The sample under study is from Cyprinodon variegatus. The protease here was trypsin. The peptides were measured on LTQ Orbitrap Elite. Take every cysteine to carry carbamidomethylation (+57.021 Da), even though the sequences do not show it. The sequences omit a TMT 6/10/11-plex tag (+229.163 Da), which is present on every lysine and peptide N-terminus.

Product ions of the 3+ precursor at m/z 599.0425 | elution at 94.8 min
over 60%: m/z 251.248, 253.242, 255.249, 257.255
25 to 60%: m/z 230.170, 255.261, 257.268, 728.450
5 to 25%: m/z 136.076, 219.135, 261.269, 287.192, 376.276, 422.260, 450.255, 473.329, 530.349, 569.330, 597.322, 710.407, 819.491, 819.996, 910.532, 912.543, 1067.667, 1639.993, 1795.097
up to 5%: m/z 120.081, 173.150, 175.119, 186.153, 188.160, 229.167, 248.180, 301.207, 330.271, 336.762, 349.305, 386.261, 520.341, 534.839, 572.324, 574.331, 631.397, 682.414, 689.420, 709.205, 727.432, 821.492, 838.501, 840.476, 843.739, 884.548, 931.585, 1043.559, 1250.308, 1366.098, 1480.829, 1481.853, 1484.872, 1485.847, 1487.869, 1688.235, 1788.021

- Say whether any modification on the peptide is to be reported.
  No, none.

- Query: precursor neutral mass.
  The calculation (m/z − 1.00728) × 3 returns 1794.106 Da.

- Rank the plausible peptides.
  GYFIKPTGPK
Reliability: firm
Other candidates: none

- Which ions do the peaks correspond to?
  {"230.170": "cleaved tag", "728.450": "y5+", "1795.097": "parent+", "597.322": "b3+", "473.329": "y2+", "530.349": "y3+", "710.407": "b4+", "450.255": "b2+", "287.192": "b1+", "1067.667": "b5+", "569.330": "a3+", "136.076": "imm(Y)", "422.260": "a2+", "376.276": "y1+", "682.414": "a4+", "120.081": "imm(F)", "631.397": "y4+", "534.839": "y6-NH3++"}

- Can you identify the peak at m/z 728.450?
  m/z 728.450 is labelled y5+, which refers to the last 5 residues (PTGPK), charge 1+.

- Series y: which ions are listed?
  y1, y2, y3, y4 and y5.

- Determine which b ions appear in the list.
  b1, b2, b3, b4 and b5.

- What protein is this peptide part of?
  START domain-containing protein 10 (A0A3Q2DM02), residues 158 to 167.